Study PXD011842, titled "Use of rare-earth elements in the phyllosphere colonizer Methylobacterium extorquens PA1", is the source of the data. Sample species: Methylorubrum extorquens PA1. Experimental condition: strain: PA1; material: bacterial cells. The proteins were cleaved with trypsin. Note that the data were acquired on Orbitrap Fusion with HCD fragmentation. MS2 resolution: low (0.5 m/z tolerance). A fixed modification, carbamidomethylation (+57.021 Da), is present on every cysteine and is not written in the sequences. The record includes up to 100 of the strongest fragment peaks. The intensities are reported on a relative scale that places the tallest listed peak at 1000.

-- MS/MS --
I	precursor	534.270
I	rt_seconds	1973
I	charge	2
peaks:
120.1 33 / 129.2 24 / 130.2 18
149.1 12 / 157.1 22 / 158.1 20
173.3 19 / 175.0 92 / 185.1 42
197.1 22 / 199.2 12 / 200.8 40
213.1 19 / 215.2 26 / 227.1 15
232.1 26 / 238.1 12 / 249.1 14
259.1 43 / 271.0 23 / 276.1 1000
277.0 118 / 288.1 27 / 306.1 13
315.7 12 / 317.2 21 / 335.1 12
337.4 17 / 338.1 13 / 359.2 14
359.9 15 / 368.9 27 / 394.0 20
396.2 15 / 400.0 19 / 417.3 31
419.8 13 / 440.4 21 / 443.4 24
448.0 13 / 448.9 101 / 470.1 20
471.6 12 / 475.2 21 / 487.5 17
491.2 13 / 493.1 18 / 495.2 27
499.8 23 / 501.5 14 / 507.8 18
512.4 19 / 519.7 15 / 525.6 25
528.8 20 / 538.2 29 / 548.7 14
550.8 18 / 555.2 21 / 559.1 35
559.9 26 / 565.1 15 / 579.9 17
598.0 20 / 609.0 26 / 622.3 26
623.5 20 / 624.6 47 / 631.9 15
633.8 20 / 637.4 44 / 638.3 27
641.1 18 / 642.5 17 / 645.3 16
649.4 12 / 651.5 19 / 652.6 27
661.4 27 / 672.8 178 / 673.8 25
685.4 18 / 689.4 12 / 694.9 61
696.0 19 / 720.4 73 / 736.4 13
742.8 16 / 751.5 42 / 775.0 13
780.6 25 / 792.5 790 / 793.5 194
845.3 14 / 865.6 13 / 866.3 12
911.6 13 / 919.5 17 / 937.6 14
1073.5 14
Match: MRELFDTR - 95%
Mods: none; Theoretical neutral mass: 1066.5230 Da; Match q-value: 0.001; From protein: D-glycerate dehydrogenase (BK022_06510, A0A1S1P7U0); Protein positions: 24-31; Taxon: Methylorubrum extorquens; Neutral mass: 1066.525 Da; Stretches of unproven order: M1-R2, F5-D6
Fragment annotation:
y1: 175.0
y2: 276.1
y4: 538.2
b2: 288.1
b3: 417.3
b6: 792.5
y1-H2O: 157.1
y2-NH3: 259.1
b2-NH3: 271.0
immonium F: 120.1
b6 isotope: 793.5